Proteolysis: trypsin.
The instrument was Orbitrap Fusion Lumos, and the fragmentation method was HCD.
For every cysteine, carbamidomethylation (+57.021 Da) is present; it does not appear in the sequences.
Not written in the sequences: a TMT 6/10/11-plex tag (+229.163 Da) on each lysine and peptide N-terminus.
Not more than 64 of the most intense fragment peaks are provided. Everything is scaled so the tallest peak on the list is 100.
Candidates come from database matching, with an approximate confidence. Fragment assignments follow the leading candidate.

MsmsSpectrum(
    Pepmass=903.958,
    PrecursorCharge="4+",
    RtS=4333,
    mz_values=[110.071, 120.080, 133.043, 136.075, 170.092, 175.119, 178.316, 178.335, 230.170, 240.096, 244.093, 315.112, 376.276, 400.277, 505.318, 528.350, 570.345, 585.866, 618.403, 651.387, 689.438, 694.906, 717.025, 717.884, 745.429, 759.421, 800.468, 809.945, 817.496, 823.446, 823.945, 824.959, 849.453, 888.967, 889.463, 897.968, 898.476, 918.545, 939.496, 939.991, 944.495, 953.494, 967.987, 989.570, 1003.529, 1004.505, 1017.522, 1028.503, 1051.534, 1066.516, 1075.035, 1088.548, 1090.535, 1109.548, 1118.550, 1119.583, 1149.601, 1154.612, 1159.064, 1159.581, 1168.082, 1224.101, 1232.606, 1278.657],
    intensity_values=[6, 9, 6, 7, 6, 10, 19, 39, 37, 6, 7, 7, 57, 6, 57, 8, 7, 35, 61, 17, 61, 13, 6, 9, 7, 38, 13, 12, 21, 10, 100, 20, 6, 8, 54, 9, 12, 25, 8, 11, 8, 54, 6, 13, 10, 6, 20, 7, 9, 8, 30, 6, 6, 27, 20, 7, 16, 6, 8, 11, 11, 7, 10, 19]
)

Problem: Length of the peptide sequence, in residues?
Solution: It has 26 residues.

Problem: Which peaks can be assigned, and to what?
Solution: C(cam) immonium (133.043), whole tag (230.170), int QD (244.093), y1 (376.276), b2 (400.277), y2 (505.318), b6++ (528.350), b7++ (585.866), y3 (618.403), b8++ (651.387), y4 (689.438), b9++ (694.906), b10++ (759.421), y5-NH3 (800.468), y5 (817.496), b11++ (823.945), b12++ (889.463), y6 (918.545), b13-H2O++ (944.495), b13++ (953.494), b14++ (1017.522), b15-NH3++ (1066.516), b15++ (1075.035), b16-H2O++ (1109.548), b16++ (1118.550), y8 (1149.601), b17-NH3++ (1159.581), b17++ (1168.082), b18-NH3++ (1224.101), b18++ (1232.606), y9 (1278.657)

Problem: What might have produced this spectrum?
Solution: AVIKNADMSEEMQQDSVECATQALEK
How sure: 0.99